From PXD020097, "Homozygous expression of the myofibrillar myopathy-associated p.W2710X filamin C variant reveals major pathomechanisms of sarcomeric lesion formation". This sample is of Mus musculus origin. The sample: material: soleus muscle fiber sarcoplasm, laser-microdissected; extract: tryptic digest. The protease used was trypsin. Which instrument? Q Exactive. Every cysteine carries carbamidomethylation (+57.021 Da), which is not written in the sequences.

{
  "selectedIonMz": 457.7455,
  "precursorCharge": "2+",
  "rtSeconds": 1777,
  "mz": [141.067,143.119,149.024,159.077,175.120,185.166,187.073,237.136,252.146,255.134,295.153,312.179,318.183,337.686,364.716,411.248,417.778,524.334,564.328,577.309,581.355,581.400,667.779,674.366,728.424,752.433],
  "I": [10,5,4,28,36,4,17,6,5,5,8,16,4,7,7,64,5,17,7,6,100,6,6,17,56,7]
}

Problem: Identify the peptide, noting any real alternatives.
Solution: GEFGIVHR
Probability correct: 99%

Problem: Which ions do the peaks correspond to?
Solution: 159.077 [a2]; 175.120 [y1]; 187.073 [b2]; 237.136 [internal-VH]; 295.153 [y2-NH3]; 312.179 [y2]; 318.183 [internal-FGI]; 364.716 [y6(2+)]; 411.248 [y3]; 524.334 [y4]; 564.328 [y5-NH3]; 581.355 [y5]; 728.424 [y6]

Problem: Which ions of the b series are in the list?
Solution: b2.

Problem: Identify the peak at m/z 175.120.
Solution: The signal at m/z 175.120 is annotated y1: the last residue (R), charge 1+.